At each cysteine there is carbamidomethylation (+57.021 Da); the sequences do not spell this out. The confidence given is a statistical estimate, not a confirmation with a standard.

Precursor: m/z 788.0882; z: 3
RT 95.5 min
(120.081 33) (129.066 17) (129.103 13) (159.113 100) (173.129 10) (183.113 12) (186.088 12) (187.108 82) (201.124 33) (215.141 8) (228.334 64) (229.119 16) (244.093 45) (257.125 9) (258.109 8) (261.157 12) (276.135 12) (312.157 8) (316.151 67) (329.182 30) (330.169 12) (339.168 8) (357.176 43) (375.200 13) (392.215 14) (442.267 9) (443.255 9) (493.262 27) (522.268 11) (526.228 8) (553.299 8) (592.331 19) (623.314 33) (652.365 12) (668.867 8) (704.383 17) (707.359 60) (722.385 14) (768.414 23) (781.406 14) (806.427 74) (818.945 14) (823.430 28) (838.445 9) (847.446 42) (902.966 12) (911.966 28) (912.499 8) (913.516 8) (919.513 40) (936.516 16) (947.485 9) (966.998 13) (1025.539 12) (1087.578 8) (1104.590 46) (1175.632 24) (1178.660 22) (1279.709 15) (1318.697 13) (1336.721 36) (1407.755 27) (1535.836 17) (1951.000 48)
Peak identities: 120.081 F immonium | 129.066 b2 | 129.103 y1-18 | 244.093 b3 | 257.125 int QAG | 312.157 int TVE-18 | 316.151 int DVT | 329.182 a4 | 330.169 int TVE | 339.168 b4-18 | 357.176 b4 | 392.215 y4 | 493.262 y5 | 553.299 b6-18 | 592.331 y6 | 652.365 b7-18 | 707.359 y7 | 781.406 b8-18 | 806.427 y8 | 912.499 b9 | 919.513 y9 | 1104.590 y11 | 1175.632 y12
What it could be:
* AGDIITVELFQAGQLVDVTGTSK (confidence 0.99)
Chemical formula: C104H172N26O36 | Mass error: +0.0 ppm | Intensity explained: 41% | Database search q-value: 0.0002 | Protein: Large ribosomal subunit protein uL3 (rplC, A0AAX2J2I2) | Location: 95-117 | Observed mass: 2361.243 Da

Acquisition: In terms of species, the sample is from Kingella kingae PYKK081. Recorded for this sample: strain: KK03; genotype: wild type; material: purified type IV pili; medium: chocolate agar. The peptides result from digestion with trypsin. Mass spectrometer: Orbitrap Exploris 480.